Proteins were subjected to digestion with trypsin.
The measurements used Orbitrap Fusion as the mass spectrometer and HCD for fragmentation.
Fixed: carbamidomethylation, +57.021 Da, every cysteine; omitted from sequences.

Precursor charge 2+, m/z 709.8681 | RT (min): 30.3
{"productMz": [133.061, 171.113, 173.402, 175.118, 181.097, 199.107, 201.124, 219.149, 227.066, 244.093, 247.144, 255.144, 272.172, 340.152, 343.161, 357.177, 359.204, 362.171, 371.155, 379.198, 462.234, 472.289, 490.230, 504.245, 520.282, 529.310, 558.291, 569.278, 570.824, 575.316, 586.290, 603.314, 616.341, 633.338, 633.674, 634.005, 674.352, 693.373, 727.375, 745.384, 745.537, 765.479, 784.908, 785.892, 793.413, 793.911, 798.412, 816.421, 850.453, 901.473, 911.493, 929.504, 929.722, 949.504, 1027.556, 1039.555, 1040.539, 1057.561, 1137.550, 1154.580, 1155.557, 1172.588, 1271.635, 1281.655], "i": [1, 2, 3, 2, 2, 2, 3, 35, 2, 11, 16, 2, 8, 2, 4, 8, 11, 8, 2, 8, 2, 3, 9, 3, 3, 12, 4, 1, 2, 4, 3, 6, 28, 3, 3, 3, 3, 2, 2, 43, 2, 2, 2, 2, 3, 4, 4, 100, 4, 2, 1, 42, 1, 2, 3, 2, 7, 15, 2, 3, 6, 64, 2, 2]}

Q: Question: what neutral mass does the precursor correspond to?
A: 1417.722 Da, found by subtracting 1.00728 from the m/z and multiplying the difference by 2.

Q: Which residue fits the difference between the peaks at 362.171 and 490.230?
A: The distance between the peaks is 128.059, which fits the residue mass of glutamine (Q), 128.059.

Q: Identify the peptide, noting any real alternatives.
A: FVDQLAESGLSPR
Assignment confidence: 99%

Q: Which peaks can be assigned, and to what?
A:
816.42: y8
1172.59: y11
745.38: y7
929.50: y9
219.15: a2
616.34: y6
247.14: b2
1057.56: y10
529.31: y5
359.20: y3
244.09: DQ internal
490.23: b4
362.17: b3
272.17: y2
357.18: DQL internal
1040.54: y10-NH3
603.31: b5
1155.56: y11-NH3
575.32: a5
343.16: VDQ internal
798.41: y8-H2O
586.29: b5-NH3
674.35: b6
201.12: LS internal
1154.58: y11-H2O
520.28: y10-H2O++
472.29: y4
727.38: y7-H2O
1039.56: y10-H2O
255.14: y2-NH3
171.11: GL internal
175.12: y1
462.23: a4
911.49: y9-H2O

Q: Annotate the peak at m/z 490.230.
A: m/z 490.230: b4, the first 4 residues (FVDQ), charge 1+.

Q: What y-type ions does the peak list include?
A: y1, y2, y3, y4, y5, y6, y7, y8, y9, y10 and y11.